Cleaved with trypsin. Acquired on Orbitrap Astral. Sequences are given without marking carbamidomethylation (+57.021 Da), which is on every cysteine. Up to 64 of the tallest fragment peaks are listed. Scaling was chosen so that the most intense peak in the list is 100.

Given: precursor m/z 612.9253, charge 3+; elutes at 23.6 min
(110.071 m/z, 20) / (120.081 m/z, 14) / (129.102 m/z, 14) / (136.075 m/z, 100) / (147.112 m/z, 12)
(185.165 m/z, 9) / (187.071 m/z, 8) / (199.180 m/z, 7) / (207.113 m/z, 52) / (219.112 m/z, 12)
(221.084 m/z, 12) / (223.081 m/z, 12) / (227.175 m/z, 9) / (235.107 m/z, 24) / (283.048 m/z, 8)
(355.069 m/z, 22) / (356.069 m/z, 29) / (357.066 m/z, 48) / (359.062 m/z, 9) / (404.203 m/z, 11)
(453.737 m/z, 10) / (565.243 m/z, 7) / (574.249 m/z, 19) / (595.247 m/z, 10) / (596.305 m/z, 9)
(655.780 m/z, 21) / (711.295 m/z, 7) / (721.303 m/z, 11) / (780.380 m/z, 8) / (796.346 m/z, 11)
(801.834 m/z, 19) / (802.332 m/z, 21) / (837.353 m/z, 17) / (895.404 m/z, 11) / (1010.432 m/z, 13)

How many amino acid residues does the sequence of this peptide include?
It has 14 residues.

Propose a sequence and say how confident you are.
YAYEYHDDSGQWFR
How sure: 99%

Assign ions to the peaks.
780.380,y6
895.404,y7
1010.432,y8
574.249,y9^2
655.780,y10^2
801.834,y12^2
837.353,y13^2
235.107,b2
565.243,y9-18^2
711.295,y11-18^2
207.113,a2
110.071,immonium H
120.081,immonium F
136.075,immonium Y
802.332,y12^2 iso1

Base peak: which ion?
m/z 136.075: immonium Y, the immonium ion of tyrosine.